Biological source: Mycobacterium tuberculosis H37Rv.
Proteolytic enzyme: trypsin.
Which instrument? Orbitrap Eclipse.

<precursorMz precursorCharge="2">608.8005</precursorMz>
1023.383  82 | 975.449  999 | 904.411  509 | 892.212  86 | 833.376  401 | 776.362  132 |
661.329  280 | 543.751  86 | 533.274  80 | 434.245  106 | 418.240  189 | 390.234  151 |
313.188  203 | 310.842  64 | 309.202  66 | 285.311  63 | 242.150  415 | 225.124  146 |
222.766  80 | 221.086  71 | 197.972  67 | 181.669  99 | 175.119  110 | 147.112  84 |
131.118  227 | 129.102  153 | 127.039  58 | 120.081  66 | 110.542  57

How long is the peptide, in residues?
13 residues in total.

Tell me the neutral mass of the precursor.
By the relation M = (m/z − 1.00728) × 2, M is 1215.586 Da.

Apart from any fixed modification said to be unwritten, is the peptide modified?
No modification to report.

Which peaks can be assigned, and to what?
175.119 [y1 +R], 418.240 [y4 +ATA], 533.274 [y5 +D], 661.329 [y7 +GA], 776.362 [y8 +D], 833.376 [y9 +G], 904.411 [y10 +A], 975.449 [y11 +A], 242.150 [b2 +LQ], 313.188 [b3 +A], 543.751 [y12-NH3 2+], 225.124 [b2-NH3]

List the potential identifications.
LQAAGDGADATAR, probability 99%